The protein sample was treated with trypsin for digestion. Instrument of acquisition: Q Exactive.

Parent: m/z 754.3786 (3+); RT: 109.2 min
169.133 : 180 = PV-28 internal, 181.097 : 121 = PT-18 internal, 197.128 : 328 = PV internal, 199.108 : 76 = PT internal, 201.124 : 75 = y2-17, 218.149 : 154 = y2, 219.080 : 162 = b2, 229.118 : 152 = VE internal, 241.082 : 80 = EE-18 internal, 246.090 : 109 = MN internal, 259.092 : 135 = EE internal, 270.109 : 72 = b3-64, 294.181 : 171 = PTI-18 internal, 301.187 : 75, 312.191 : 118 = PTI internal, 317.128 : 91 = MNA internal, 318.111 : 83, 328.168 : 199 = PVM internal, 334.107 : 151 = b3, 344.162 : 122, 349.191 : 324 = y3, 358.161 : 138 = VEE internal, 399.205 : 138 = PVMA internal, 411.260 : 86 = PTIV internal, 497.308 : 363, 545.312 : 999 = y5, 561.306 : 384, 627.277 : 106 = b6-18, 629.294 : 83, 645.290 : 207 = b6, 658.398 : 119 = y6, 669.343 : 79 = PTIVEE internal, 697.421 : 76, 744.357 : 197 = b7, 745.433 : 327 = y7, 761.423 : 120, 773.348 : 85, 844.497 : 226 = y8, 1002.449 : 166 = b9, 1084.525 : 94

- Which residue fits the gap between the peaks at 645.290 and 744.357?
  Measured gap 99.067 versus residue mass 99.068: a match to valine (V).

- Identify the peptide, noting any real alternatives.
  M(ox)ADPTIVEEVMNAVSIPVMAK
Estimated confidence: 99%
Also possible: none found